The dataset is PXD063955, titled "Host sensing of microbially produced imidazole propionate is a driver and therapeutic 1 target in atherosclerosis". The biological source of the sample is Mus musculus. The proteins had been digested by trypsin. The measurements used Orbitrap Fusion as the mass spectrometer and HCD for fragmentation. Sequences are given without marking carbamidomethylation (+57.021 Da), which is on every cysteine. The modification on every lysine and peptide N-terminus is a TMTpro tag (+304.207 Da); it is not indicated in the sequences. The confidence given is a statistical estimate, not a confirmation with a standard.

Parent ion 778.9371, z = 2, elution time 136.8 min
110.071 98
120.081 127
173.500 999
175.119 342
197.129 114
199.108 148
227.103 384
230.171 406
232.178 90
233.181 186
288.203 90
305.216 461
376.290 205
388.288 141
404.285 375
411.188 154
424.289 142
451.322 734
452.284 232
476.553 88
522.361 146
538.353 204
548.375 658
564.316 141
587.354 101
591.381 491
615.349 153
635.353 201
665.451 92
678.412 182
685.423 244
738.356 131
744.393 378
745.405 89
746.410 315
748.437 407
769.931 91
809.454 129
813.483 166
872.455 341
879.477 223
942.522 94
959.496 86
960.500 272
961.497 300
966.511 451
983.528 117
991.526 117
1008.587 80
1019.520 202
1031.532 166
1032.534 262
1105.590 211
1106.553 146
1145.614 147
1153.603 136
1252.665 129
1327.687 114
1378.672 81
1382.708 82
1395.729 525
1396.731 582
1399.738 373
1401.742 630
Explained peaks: 451.322 is y1, 305.216 is intact tag, 744.393 is b3, 872.455 is b4, 685.423 is y3, 452.284 is b1, 1105.590 is y6, 538.353 is y2, 1019.520 is b5, 813.483 is y4, 615.349 is b2, 1106.553 is b6, 424.289 is a1, 120.081 is imm. F, 991.526 is a5, 587.354 is a2, 942.522 is y5, 769.931 is precursor-H2O++
Candidate sequences:
  FYEQFSK, 99%
Chemical formula: C62[13C]14H111N11[15N]4O19; Calculated monoisotopic mass: 1555.8532 Da; Precursor error: +4.2 ppm; Intensity explained: 26%; Bond coverage: 6 of 6; Taxon: Mus musculus; Order not shown by the fragments: none